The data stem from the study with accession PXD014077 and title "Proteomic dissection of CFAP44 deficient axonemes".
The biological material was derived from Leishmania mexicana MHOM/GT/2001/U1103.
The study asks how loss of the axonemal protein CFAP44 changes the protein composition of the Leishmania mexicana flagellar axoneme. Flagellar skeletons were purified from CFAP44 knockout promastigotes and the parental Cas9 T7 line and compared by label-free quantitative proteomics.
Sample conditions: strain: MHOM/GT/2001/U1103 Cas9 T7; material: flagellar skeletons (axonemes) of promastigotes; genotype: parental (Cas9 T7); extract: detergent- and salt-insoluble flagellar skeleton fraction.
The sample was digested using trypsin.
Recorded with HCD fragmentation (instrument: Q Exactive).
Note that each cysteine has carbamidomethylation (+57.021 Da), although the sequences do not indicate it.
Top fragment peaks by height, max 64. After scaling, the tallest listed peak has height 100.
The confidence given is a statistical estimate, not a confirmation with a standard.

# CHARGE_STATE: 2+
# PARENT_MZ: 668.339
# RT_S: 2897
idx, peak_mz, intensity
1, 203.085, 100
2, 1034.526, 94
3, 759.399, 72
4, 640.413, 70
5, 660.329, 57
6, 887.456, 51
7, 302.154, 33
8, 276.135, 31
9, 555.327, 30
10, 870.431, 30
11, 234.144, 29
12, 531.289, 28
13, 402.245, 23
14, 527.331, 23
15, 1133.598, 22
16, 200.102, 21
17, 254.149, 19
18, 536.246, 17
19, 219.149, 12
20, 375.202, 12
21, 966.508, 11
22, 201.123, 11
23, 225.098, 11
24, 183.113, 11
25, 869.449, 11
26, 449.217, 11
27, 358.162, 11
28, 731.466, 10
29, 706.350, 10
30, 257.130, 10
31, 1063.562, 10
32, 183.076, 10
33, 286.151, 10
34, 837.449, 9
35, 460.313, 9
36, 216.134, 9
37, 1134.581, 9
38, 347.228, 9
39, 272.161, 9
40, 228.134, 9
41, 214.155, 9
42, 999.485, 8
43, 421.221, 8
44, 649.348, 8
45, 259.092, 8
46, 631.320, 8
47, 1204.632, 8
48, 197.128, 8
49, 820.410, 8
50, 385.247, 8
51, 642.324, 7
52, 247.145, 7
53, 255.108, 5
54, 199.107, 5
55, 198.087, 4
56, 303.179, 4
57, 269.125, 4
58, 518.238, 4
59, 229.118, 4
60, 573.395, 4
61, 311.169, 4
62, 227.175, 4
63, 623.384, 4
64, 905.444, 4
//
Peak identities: 303.18: y2 +QR, 402.25: y3 +V, 531.29: y4 +E, 660.33: y5 +E, 759.40: y6 +V, 887.46: y7 +Q, 1034.53: y8 +F, 1133.60: y9 +V, 1204.63: y10 +A, 203.09: b2 +MA, 302.15: b3 +V, 449.22: b4 +F, 286.15: y2-NH3, 642.32: y5-H2O, 869.45: y7-H2O, 870.43: y7-NH3, 201.12: internal VE-CO, 219.15: internal VF-CO, 228.13: internal QV, 229.12: internal VE, 247.15: internal VF, 259.09: internal EE, 276.14: internal FQ, 358.16: internal VEE, 375.20: internal VFQ
Top hit: MAVFQVEEVQR
Conf.: confident
Lower-ranked matches: n/a
Formula: C58H94N16O18S; Monoisotopic mass: 1334.6653 Da; Share of listed intensity explained: 59%; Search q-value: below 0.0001; From protein: Cilia- and flagella-associated protein 58 central coiled coil domain-containing protein (LMXM_36_5020, E9ATT6); Residues: 465-475; Measured neutral mass: 1334.663 Da; Stretches of unproven order: Q10-R11